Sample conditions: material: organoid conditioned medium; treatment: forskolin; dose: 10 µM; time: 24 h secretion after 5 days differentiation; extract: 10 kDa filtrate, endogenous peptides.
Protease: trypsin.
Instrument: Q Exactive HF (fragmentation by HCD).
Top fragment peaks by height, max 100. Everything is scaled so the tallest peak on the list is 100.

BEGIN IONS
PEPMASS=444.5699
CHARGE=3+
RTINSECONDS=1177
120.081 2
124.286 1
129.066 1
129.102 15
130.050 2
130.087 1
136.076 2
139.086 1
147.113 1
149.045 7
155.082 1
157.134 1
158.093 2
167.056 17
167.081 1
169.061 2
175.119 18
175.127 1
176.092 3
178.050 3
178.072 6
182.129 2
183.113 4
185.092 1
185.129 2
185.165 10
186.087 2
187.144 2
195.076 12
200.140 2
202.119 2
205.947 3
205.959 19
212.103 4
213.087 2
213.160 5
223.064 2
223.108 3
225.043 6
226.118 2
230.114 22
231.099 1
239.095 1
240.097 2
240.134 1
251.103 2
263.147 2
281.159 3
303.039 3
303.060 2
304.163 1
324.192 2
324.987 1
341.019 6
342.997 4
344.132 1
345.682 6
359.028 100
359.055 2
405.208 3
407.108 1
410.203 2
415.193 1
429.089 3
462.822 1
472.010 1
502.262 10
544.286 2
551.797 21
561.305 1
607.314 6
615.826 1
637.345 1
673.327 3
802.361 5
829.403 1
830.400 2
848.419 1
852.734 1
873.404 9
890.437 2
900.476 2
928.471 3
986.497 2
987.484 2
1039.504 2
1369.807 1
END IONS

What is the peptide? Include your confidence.
TQVLAEERTER - confident, 99%

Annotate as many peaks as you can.
175.119 is y1, 304.163 is y2, 405.208 is y3, 561.305 is y4, 281.159 is y4^2, 345.682 is y5^2, 410.203 is y6^2, 890.437 is y7, 502.262 is y8^2, 551.797 is y9^2, 615.826 is y10^2, 230.114 is b2, 158.093 is y1-NH3, 544.286 is y4-NH3, 673.327 is y5-NH3, 802.361 is y6-NH3, 873.404 is y7-NH3, 986.497 is y8-NH3, 607.314 is y10-NH3^2, 212.103 is b2-H2O, 213.087 is b2-NH3, 202.119 is a2, 415.193 is internal EER